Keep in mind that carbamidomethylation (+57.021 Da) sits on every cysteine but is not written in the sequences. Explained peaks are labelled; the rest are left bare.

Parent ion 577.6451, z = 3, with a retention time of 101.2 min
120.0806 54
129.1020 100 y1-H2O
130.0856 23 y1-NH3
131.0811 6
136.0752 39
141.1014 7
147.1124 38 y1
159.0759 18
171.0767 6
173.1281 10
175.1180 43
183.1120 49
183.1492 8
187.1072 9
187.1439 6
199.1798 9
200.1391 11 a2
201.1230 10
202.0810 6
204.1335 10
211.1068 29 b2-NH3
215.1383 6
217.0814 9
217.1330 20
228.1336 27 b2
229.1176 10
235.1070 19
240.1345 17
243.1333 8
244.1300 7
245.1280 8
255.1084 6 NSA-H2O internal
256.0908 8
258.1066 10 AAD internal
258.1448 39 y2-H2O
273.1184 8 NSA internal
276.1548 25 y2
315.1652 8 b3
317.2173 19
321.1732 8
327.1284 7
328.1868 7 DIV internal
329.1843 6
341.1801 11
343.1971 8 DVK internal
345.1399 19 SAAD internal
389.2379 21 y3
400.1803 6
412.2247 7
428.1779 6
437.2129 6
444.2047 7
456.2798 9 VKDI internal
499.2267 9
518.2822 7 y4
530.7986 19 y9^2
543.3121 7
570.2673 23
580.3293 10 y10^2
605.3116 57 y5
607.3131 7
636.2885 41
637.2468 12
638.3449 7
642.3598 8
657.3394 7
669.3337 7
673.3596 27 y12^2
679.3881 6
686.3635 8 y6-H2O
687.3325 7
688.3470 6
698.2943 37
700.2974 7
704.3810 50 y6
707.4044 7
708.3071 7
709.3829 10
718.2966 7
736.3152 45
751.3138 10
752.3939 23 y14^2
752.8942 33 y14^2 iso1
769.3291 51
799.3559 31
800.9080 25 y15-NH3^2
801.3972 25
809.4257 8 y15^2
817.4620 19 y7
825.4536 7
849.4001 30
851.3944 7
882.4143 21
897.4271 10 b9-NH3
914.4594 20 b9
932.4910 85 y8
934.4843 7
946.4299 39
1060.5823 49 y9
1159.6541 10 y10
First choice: LNSAADVKDIVSEIEK
P(correct): 99%
Other contenders: none
Modifications: none
Error: +2.1 ppm
Matched intensity: 46%
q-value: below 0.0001
From protein: RANGAP1 (MEDL_33489, A0A8S3SIB2)
Species: Mytilus edulis
Residues whose order the peaks leave open: A5-D6

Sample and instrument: Origin (species): Mytilus edulis. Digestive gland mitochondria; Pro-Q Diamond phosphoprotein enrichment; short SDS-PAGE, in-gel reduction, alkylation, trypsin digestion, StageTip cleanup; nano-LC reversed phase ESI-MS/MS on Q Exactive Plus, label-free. Sample details: material: digestive gland mitochondria; extract: phosphoprotein enrichment; treatment: normoxic control. The protease here was trypsin.